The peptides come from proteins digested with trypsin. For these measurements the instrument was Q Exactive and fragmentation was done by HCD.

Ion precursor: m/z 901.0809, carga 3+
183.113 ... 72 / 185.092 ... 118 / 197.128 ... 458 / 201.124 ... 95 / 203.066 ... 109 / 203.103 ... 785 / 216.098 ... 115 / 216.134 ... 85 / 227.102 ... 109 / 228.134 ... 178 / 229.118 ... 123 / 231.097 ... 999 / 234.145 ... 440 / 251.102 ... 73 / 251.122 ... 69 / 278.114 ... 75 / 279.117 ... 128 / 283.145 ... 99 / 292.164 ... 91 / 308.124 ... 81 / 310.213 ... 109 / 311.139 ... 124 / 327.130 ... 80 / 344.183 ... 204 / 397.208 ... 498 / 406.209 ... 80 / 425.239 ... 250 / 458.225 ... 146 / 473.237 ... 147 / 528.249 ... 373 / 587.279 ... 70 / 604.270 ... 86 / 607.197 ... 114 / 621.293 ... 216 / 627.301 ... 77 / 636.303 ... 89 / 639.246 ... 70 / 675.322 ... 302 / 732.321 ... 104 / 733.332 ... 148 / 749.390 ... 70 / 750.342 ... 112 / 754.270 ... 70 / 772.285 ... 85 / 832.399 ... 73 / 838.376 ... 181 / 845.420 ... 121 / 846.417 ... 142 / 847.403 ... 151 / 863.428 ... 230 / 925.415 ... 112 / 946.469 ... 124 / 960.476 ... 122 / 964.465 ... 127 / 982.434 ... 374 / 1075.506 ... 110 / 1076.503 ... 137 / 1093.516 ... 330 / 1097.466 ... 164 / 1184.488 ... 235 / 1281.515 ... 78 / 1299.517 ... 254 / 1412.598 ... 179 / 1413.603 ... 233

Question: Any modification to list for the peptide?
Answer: No, none to report.

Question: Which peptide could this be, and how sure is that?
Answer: TELNYKNTEPVLDSDGSYFMYSK
Confidence in the match: confident, 99%

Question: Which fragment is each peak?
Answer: 197.13: PV internal | 201.12: LD-CO internal | 203.07: DS internal | 203.10: a2+ | 216.10: NT internal | 216.13: y2-H2O+ | 227.10: EP internal | 228.13: LN internal | 229.12: LD internal | 231.10: b2+ | 234.15: y2+ | 251.10: SY internal | 251.12: FM-CO internal | 278.11: NY internal | 279.12: FM internal | 283.15: YF-CO internal | 292.16: YK internal | 308.12: GSY internal | 310.21: PVL internal | 311.14: YF internal | 344.18: b3+ | 397.21: y3+ | 406.21: NYK internal | 425.24: PVLD internal | 458.23: b4+ | 473.24: KNTE internal | 528.25: y4+ | 587.28: b10-NH3++ | 604.27: b5-NH3+ | 621.29: b5+ | 627.30: PVLDSD internal | 675.32: y5+ | 749.39: b6+ | 838.38: y6+ | 845.42: b7-H2O+ | 863.43: b7+ | 925.42: y7+ | 946.47: b8-H2O+ | 964.47: b8+ | 982.43: y8+ | 1075.51: b9-H2O+ | 1076.50: b9-NH3+ | 1093.52: b9+ | 1097.47: y9+ | 1184.49: y10+ | 1281.52: y11-H2O+ | 1299.52: y11+ | 1412.60: y12+ | 1413.60: y12+ isotope

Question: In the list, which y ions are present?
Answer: y2, y3, y4, y5, y6, y7, y8, y9, y10, y11 and y12.

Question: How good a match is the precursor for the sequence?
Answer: The theoretical value, m/z 901.0828, yields a relative error of -2.1 ppm.

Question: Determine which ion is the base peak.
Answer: mz=231.097; ion=b2+; description=the first 2 residues (TE), charge 1+

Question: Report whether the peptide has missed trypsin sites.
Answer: Missed sites: 1, after K6.